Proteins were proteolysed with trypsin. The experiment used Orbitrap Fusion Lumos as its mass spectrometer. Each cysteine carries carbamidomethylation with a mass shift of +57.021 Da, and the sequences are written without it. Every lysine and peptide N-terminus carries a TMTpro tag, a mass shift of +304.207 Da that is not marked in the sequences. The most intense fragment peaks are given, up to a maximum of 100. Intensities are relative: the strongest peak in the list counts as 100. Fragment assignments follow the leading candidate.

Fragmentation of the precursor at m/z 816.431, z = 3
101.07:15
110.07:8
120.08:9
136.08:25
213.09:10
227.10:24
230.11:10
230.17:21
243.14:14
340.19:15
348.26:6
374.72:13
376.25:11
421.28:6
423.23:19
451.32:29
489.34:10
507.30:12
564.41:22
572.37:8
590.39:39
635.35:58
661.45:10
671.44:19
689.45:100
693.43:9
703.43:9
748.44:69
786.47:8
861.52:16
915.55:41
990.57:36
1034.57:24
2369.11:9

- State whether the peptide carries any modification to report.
  Modifications to report: none.

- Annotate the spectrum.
  101.07 immonium Q; 136.08 immonium Y; 213.09 int. PD; 227.10 int. EP; 243.14 int. IE; 348.26 a1; 376.25 b1; 451.32 y1; 507.30 b2; 564.41 y2; 635.35 b3; 748.44 b4; 861.52 b5; 990.57 b6; 1034.57 y6

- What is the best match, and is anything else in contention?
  {"AMQIIEMYEPDEELK": "firm, 99%"}

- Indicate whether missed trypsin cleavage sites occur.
  It has none.

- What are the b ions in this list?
  b1, b2, b3, b4, b5 and b6.

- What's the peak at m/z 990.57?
  At m/z 990.57 the ion is b6, which denotes the first 6 residues (AMQIIE), charge 1+.